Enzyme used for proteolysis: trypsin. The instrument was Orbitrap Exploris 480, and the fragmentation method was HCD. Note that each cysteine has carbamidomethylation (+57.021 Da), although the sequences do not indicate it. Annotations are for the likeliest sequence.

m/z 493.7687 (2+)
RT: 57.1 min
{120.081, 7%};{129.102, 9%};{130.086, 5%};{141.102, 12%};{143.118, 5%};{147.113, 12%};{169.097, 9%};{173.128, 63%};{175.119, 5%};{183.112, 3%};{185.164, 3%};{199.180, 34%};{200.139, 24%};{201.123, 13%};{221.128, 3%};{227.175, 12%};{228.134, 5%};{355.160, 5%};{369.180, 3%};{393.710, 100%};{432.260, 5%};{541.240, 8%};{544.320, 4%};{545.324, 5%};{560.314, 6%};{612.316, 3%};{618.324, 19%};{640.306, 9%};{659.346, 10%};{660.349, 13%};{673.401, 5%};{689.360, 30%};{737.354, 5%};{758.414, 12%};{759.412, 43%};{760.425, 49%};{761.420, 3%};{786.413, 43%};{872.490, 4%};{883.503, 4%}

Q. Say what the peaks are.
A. y1 147.11, y3 432.26, y5 618.32, y6 689.36, y7 786.41, y7++ 393.71, b2 201.12, y1-H2O 129.10, y1-NH3 130.09, b2-H2O 183.11, a2 173.13, int(PA-CO) 141.10, int(PA) 169.10, int(PAGE) 355.16, int(PAGEW) 541.24, int(PAGEWV) 640.31

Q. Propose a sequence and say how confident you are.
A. SLPAGEWVK 0.99

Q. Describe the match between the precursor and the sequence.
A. The calculated m/z comes out at 493.7689, for an error of -0.4 ppm.

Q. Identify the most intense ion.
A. The peak at m/z 393.710 is y7++: the last 7 residues (PAGEWVK), charge 2+.

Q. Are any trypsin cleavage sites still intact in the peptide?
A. None were missed.